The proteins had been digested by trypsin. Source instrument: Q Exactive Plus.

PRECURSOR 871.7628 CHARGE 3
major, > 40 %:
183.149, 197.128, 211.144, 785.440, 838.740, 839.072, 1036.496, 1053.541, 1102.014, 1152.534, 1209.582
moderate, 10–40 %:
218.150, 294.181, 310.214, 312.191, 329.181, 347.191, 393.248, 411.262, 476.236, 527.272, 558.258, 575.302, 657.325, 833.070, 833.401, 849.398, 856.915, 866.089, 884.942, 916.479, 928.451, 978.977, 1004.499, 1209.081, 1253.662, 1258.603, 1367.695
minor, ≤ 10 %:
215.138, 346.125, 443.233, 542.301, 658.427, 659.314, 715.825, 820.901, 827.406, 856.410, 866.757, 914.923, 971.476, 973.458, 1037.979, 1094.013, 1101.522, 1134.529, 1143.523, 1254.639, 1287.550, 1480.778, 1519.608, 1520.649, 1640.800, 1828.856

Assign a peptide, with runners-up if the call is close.
VPITMDTSGAC(cam)LNSLHMPLVEEAK
ID confidence: 0.99
Could also be: none close

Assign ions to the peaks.
183.149 -> internal PI-CO | 197.128 -> b2 | 211.144 -> internal PI | 215.138 -> internal IT | 218.150 -> y2 | 294.181 -> internal PIT-H2O | 310.214 -> b3 | 312.191 -> internal PIT | 329.181 -> y3-H2O | 347.191 -> y3 | 393.248 -> b4-H2O | 411.262 -> b4 | 443.233 -> internal PITM | 476.236 -> y4 | 527.272 -> y9²⁺ | 542.301 -> b5 | 558.258 -> internal PITMD | 575.302 -> y5 | 657.325 -> b6 | 785.440 -> y7 | 820.901 -> y14²⁺ | 827.406 -> b8-H2O | 838.740 -> y23³⁺ | 839.072 -> y23³⁺ 13C | 849.398 -> b16²⁺ | 866.089 -> parent-NH3³⁺ | 884.942 -> y16²⁺ | 914.923 -> b17²⁺ | 916.479 -> y8 | 928.451 -> y17²⁺ | 973.458 -> b10 | 978.977 -> y18²⁺ | 1036.496 -> y19²⁺ | 1053.541 -> y9 | 1102.014 -> y20²⁺ | 1143.523 -> y21-H2O²⁺ | 1152.534 -> y21²⁺ | 1209.081 -> y22²⁺ | 1209.582 -> y22²⁺ 13C | 1253.662 -> y11 | 1367.695 -> y12 | 1480.778 -> y13 | 1640.800 -> y14 | 1828.856 -> b17